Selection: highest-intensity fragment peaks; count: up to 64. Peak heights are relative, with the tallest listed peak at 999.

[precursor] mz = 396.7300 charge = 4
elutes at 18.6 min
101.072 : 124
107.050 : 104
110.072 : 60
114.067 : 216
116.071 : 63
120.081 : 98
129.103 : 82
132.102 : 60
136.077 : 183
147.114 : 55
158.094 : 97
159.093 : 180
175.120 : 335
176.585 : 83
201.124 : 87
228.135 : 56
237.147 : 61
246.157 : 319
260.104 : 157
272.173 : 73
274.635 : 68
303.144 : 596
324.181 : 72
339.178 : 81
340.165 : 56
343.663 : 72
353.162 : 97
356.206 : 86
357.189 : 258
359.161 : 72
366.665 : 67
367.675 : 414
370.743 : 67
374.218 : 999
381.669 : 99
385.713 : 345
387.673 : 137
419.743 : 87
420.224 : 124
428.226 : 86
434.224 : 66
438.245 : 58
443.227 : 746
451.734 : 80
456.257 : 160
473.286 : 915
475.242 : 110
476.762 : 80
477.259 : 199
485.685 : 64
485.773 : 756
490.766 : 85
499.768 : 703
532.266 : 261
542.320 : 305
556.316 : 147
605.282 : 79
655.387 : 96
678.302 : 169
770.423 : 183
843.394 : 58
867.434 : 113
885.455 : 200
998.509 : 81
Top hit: VRGDKVDDIIVQAR
Conf.: 0.99
Theoretical neutral mass: 1582.8791 Da
Mass error: +7.4 ppm
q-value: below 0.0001
Source protein: Uncharacterized protein (C3Y92_08905, A0A4P6HJQ1)
Precursor neutral mass: 1582.891 Da
Marked peaks: 101.07 -> imm. Q, 120.08 -> b2-NH3++, 158.09 -> y1-NH3, 175.12 -> y1, 228.14 -> internal-VQ, 237.15 -> y4++, 246.16 -> y2, 356.21 -> y3-H2O, 357.19 -> y3-NH3, 374.22 -> y3, 385.71 -> b7++, 428.23 -> b4, 434.22 -> b8-H2O++, 443.23 -> b8++, 456.26 -> y4-NH3, 473.29 -> y4, 490.77 -> b9-H2O++, 499.77 -> b9++, 556.32 -> b5, 655.39 -> b6, 770.42 -> b7, 867.43 -> b8-H2O, 885.46 -> b8

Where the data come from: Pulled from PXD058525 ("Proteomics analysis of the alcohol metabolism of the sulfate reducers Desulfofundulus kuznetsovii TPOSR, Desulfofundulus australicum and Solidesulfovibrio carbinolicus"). enzyme=trypsin. The fragmentation method was HCD, and the measurements were made on Orbitrap Exploris 480.